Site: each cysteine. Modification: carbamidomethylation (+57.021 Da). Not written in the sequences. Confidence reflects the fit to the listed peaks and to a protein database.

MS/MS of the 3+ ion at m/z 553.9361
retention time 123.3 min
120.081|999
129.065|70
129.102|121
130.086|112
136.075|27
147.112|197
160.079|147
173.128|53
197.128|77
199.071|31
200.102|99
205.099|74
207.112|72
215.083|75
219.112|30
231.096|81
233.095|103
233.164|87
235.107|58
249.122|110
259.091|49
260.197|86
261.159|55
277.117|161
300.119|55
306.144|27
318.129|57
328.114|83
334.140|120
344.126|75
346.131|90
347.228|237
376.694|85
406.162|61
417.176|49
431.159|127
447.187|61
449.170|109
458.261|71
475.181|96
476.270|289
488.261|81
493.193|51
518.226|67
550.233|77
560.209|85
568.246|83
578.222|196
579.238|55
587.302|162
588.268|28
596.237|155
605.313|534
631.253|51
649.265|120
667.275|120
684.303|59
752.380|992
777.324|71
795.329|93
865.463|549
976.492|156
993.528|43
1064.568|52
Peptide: MTESFAQLFEESLK
Confidence in the match: 0.99
Precursor error: +0.2 ppm
Backbone bonds with an ion: 11 of 13
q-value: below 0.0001
Source protein: Small ribosomal subunit protein bS1 (rpsA, P0AG69)
Protein positions: 1-14
Neutral mass: 1658.786 Da
Ion assignments:
m/z 120.08: imm F
m/z 129.10: y1-H2O
m/z 130.09: y1-NH3
m/z 147.11: y1
m/z 200.10: int. AQ
m/z 205.10: a2
m/z 207.11: int. SF-CO
m/z 215.08: b2-H2O
m/z 219.11: int. FA
m/z 231.10: int. TE
m/z 233.10: b2
m/z 233.16: int. LF-CO
m/z 235.11: int. SF
m/z 249.12: int. FE-CO
m/z 259.09: int. EE
m/z 260.20: y2
m/z 261.16: int. LF
m/z 277.12: int. FE
m/z 300.12: int. TES-H2O
m/z 306.14: int. SFA
m/z 318.13: int. TES
m/z 334.14: a3
m/z 344.13: b3-H2O
m/z 347.23: y3
m/z 376.69: y6++
m/z 406.16: int. FEE
m/z 431.16: b4-H2O
m/z 449.17: b4
m/z 458.26: y4-H2O
m/z 476.27: y4
m/z 488.26: y8-H2O++
m/z 493.19: int. FEES
m/z 568.25: a5
m/z 578.22: b5-H2O
m/z 587.30: y5-H2O
m/z 596.24: b5
m/z 605.31: y5
m/z 649.27: b6-H2O
m/z 667.28: b6
m/z 752.38: y6
m/z 777.32: b7-H2O
m/z 795.33: b7
m/z 865.46: y7
m/z 976.49: y8-NH3
m/z 993.53: y8
m/z 1064.57: y9

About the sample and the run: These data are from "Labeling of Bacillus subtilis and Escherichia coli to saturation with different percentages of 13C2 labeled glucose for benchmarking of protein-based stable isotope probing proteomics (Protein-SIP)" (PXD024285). Species in the dataset: Escherichia coli and Bacillus subtilis subsp. subtilis 6051-HGW. Recorded for this sample: strain: K12; material: cells; medium: M9 minimal medium with glucose; treatment: glucose-2-13C labeling; dose: 0% 13C2 glucose (natural abundance). Proteolysis was carried out with trypsin. MS/MS on Q Exactive Plus, fragmentation by HCD.